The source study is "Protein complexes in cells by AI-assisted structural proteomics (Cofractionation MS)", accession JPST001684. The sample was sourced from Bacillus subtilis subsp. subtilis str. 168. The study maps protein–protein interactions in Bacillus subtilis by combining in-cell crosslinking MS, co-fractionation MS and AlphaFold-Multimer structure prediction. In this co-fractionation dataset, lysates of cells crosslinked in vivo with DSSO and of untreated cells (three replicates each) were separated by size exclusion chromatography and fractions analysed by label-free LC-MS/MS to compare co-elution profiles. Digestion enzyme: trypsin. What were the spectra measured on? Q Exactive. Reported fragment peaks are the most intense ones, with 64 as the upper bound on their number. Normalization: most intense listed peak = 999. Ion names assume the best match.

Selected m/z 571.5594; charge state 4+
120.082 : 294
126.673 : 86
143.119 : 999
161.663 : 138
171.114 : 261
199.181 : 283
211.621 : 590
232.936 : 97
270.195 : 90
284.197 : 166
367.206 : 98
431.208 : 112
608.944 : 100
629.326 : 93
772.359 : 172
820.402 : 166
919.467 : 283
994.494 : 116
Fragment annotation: y3 +HM[+15.9949]K (431.21); y6 +FLE (820.40); y7 +V (919.47); b2 +GL (171.11); b3 +L (284.20); y3-CH4SO (367.21); a2 (143.12); F immonium (120.08)
Proposed peptide: GLLISAIRDNDPVVFLEHM[+15.9949]K, probable
Mods: oxidation on M19
Cleavages seen: 5 of 19
Taxon: Bacillus subtilis
Observed mass: 2282.208 Da
Residues the ladder does not order: G1-L2, I4-V13, F15-E17, H18-K20